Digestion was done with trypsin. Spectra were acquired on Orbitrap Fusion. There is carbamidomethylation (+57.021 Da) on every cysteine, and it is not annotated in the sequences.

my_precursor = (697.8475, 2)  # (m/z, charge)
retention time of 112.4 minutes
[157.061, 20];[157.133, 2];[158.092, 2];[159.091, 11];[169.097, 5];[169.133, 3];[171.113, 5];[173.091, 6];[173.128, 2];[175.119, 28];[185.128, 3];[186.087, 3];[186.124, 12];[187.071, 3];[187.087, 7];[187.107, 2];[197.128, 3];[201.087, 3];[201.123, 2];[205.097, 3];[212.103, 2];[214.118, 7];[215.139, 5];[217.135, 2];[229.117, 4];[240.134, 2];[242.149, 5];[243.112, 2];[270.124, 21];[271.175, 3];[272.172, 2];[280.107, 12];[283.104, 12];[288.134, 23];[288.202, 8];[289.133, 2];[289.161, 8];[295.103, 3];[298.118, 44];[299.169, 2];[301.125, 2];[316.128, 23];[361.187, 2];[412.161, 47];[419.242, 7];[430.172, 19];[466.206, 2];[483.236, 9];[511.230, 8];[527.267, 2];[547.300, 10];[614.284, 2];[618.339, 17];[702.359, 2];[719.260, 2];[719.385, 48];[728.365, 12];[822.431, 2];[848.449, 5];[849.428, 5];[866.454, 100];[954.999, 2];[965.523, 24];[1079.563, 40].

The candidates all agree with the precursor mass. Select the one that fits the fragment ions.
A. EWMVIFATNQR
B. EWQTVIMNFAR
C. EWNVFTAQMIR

C, i.e. EWNVFTAQMIR.

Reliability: confident
Explained peaks: 866.454 y7, 719.385 y6, 412.161 b3-H2O, 298.118 b2-H2O, 1079.563 y9, 175.119 y1, 965.523 y8, 288.134 a2, 316.128 b2, 430.172 b3, 618.339 y5, 186.124 int. NV-CO, 159.091 imm W, 547.300 y4, 511.230 b4-H2O, 288.202 y2, 419.242 y3, 214.118 int. NV, 173.091 int. TA, 849.428 y7-NH3, 848.449 y7-H2O, 271.175 y2-NH3, 361.187 int. NVF, 158.092 y1-NH3, 702.359 y6-NH3